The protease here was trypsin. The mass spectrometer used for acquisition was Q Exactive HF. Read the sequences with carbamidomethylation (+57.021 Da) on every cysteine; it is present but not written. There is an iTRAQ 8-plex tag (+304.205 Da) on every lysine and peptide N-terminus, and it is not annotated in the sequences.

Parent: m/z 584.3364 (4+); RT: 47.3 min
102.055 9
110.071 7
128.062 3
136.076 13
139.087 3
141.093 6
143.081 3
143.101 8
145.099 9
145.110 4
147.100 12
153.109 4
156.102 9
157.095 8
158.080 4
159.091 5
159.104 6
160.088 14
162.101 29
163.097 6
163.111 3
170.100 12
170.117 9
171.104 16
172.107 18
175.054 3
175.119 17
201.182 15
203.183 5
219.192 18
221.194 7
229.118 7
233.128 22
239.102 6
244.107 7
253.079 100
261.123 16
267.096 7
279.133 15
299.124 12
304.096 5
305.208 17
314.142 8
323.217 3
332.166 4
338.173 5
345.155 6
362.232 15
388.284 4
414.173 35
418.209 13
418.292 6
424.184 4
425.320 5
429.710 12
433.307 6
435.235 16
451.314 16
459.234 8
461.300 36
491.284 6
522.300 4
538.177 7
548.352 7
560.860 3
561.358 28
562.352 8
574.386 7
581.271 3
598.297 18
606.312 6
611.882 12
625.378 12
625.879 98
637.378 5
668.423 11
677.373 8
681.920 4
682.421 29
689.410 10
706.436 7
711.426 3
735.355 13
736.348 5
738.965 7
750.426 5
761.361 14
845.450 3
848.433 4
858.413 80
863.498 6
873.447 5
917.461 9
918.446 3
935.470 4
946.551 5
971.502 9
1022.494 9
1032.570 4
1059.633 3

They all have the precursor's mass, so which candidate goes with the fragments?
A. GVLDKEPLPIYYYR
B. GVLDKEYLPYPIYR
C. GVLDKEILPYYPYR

C, namely GVLDKEILPYYPYR. Matches among the b and y ions: 7 for A, 7 for B and 15 for C.

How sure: very high, 99%
Fragment ions:
- 175.119: y1+ +R
- 435.235: y3+ +PY
- 598.297: y4+ +Y
- 761.361: y5+ +Y
- 858.413: y6+ +P
- 429.710: y6++
- 971.502: y7+ +L
- 362.232: b1+ +G
- 461.300: b2+ +V
- 574.386: b3+ +L
- 689.410: b4+ +D
- 561.358: b5++ +K
- 625.879: b6++ +E
- 682.421: b7++ +I
- 738.965: b8++ +L
- 418.209: y3-NH3+
- 581.271: y4-NH3+
- 433.307: a2+
- 424.184: int(PYY)
- 677.373: int(DKE)
- 102.055: E immonium
- 136.076: Y immonium